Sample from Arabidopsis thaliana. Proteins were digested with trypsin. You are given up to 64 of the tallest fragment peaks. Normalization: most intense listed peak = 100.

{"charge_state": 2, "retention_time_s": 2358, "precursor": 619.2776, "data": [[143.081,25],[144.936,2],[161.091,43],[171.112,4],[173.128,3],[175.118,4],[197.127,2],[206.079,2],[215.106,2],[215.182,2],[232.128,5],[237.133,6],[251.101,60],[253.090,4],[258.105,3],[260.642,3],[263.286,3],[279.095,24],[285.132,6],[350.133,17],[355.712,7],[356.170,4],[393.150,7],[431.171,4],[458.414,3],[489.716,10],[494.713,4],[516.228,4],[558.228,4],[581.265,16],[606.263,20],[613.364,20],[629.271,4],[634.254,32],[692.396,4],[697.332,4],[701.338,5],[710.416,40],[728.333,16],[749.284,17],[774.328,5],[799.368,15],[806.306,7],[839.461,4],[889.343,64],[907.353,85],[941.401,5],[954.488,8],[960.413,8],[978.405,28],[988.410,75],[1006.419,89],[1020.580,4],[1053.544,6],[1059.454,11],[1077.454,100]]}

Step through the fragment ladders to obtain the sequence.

Given a precursor m/z of 619.2776 and a charge of 2+, the neutral mass equals 1236.541 Da.

The b series is read from the N-terminus and starts from a proton (1.007):
b2 279.095: +278.088 = a gap (could be D + Y, or M + M(+15.99), in either order)
b3 350.133: +71.038 = A
b5 634.254: +284.121 = a gap (could be F + H, in either order)
b6 749.284: +115.030 = a gap consistent with D
b7 806.306: +57.022 = G
b8 907.353: +101.047 = T
b9 1006.419: +99.066 = V
b10 1077.454: +71.035 = A
Delta mass, final b ion to full peptide (MH+ minus water): 142.08 = a gap consistent with A + A

Putting the steps together: {278.088}A{284.121}{115.030}GTVA{142.08}. This is not a full sequence.

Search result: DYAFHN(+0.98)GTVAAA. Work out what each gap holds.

The gap of 278.088 is DY, calculated 278.090.
The gap of 284.121 is FH, calculated 284.127.
The gap of 115.030 is N(+0.98), calculated 115.027.
The gap of 142.08 is AA, calculated 142.074.
The peptide's calculated mass is 1236.541 Da.

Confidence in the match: very strong, 99%
Ions assigned: 161.091 [y_2], 232.128 [y_3], 279.095 [b_2], 350.133 [b_3], 634.254 [b_5], 749.284 [b_6], 806.306 [b_7], 907.353 [b_8], 1006.419 [b_9], 1077.454 [b_10], 143.081 [y_2-H2O], 889.343 [b_8-H2O], 988.410 [b_9-H2O], 494.713 [b_9-H2O^2], 1059.454 [b_10-H2O], 251.101 [a_2], 606.263 [a_5], 171.112 [int VA], 253.090 [int HN(+0.98)], 285.132 [int FH], 356.170 [int AFH]